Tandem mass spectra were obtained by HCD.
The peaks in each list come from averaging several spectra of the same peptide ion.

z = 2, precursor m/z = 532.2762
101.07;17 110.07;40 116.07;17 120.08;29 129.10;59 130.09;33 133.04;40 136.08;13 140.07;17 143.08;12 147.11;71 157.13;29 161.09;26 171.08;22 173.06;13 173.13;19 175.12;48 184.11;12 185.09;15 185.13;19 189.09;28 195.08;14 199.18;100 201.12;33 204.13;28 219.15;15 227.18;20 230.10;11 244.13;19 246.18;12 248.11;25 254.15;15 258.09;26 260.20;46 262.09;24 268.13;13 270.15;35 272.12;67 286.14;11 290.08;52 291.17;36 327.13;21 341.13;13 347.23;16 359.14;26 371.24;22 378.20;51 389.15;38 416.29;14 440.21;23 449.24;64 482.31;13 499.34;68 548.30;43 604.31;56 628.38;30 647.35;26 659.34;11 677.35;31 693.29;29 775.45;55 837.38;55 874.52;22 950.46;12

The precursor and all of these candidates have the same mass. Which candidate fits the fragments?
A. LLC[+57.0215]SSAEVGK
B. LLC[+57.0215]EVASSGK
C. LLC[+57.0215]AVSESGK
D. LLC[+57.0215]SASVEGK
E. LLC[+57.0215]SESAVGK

B fits best. Match counts for b and y ions: 6 for A, 10 for B, 7 for C, 6 for D and 6 for E.

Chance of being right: 0.99
Peaks accounted for:
147.11,y1
204.13,y2
291.17,y3
378.20,y4
449.24,y5
548.30,y6
677.35,y7
837.38,y8
950.46,y9
227.18,b2
129.10,y1-H2O
130.09,y1-NH3
659.34,y7-H2O
199.18,a2
389.15,internal C[+57.0215]EV
133.04,immonium C(cam)